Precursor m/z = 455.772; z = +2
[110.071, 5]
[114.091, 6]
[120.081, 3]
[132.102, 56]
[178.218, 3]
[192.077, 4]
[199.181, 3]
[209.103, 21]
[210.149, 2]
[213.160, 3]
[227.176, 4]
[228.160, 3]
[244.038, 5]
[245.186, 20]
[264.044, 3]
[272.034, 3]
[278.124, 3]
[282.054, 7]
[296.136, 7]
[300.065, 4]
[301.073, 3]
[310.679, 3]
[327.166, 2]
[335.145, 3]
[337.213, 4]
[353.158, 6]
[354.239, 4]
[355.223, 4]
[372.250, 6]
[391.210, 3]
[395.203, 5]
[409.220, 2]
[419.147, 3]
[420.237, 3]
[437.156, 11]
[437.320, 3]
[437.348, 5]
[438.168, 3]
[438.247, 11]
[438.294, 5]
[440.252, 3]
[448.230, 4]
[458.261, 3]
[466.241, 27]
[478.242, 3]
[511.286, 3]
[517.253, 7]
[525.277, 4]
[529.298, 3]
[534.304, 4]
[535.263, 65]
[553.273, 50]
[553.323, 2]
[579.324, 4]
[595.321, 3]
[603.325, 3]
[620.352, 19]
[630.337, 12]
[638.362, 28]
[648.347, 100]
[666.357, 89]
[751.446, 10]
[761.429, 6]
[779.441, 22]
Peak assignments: y1 (132.102) | y2 (245.186) | b2 (209.103) | b3 (296.136) | b4 (353.158) | b5 (466.241) | b6 (553.273) | b7 (666.357) | b8 (779.441) | y1-H2O (114.091) | y2-H2O (227.176) | b3-H2O (278.124) | b4-H2O (335.145) | b5-H2O (448.230) | b6-H2O (535.263) | b7-H2O (648.347) | b8-H2O (761.429) | a5 (438.247) | a6 (525.277) | a7 (638.362) | a8 (751.446) | internal HSGL (395.203) | immonium H (110.071)
Best candidate: AHSGLSLII - very strong, 99%
Molecular formula: C41H71N11O12
Share of listed intensity explained: 76%
Backbone bonds with an ion: 7 of 8
Organism: Homo sapiens
Neutral mass: 909.529 Da

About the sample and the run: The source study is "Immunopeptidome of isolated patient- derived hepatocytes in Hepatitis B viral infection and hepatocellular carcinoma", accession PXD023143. This one is from Homo sapiens. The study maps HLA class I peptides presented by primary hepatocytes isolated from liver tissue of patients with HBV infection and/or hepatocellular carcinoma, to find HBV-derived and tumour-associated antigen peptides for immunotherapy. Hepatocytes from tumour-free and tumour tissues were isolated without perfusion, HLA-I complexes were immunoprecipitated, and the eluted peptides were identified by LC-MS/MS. Proteolytic digestion was not part of the sample preparation. Run on Orbitrap Fusion Lumos, fragmented with HCD.